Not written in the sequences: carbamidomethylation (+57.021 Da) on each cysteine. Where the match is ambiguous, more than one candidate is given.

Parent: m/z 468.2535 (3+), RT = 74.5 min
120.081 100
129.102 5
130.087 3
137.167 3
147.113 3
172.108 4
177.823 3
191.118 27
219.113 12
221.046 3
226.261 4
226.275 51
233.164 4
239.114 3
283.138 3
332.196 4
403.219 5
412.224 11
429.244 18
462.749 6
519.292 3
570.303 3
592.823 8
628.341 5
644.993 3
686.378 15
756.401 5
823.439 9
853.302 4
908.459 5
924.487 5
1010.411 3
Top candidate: FAFLTHGTVPGQK (99%)
Elemental formula: C66H99N17O17; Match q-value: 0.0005; Protein match: TROVE domain-containing protein (CHLRE_17g726850v5, A0A2K3CQP7); Protein positions: 369-381; Taxon: Chlamydomonas reinhardtii; Order not shown by the fragments: G7-V9, G11-Q12
Assigned peaks: y1 (147.113); y3 (332.196); y4 (429.244); y7 (686.378); y8 (823.439); y8++ (412.224); y9 (924.487); y9++ (462.749); y10++ (519.292); y11++ (592.823); y12++ (628.341); b2 (219.113); y1-H2O (129.102); y1-NH3 (130.087); y8-H2O++ (403.219); a2 (191.118); internal TH (239.114); internal PGQ (283.138); F immonium (120.081)

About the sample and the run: Species listed for the study: Synechocystis sp. PCC 6803 and Chlamydomonas reinhardtii. Sample details: extract: co-immunoprecipitation eluate, in-gel trypsin digest. The digesting enzyme was trypsin. The fragments were produced by HCD.